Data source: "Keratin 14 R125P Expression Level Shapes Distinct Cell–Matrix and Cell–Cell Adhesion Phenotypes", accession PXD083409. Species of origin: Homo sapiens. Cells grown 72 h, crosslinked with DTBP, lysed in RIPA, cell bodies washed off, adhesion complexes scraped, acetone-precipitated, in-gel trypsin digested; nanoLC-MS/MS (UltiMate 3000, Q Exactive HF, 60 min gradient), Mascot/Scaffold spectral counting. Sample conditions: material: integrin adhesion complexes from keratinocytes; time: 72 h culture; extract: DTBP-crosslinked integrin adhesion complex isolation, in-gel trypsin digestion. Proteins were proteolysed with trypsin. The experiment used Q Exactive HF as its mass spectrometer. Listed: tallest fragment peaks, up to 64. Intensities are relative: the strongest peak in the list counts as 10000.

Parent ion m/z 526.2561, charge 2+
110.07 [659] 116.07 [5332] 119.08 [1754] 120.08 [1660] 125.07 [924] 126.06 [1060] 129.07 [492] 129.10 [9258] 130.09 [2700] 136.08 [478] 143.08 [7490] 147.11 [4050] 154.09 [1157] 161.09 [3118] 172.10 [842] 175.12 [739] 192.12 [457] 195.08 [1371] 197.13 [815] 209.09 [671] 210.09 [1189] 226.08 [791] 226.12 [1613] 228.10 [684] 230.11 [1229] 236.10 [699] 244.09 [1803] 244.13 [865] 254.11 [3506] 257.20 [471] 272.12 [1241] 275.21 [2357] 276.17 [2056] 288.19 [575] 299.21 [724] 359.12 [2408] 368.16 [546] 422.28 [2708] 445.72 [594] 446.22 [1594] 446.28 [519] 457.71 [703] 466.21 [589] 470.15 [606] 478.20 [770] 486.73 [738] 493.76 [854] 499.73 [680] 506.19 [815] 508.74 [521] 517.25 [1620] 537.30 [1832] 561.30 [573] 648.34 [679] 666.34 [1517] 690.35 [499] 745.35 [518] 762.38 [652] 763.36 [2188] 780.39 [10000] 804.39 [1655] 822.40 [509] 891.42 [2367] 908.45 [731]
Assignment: [+42.0106]-TQNEDFKK [probable, 90%]
Modified residues: acetylation on the N-terminus
Calculated mass: 1050.4982 Da
Error: -0.5 ppm
Cleavages seen: 7 of 7
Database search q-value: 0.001
From protein: Laminin subunit alpha-3 (LAMA3, Q16787)
Residues: 2323-2330
Residues whose order the peaks leave open: none
What each peak is: 780.39 (y6), 129.10 (y1-H2O), 116.07 (a1), 147.11 (y1), 254.11 (b2-H2O), 422.28 (y3), 130.09 (y1-NH3), 359.12 (internal-NED), 891.42 (y7-NH3), 275.21 (y2), 763.36 (y6-NH3), 276.17 (internal-FK), 537.30 (y4), 244.09 (internal-NE), 120.08 (imm F), 517.25 (precursor-H2O++), 446.22 (y7-NH3++), 666.34 (y5), 272.12 (b2), 244.13 (a2), 506.19 (internal-NEDF), 226.08 (internal-NE-H2O), 908.45 (y7), 648.34 (y5-H2O), 762.38 (y6-H2O), 445.72 (y7-H2O++), 368.16 (b3-H2O), 257.20 (y2-H2O)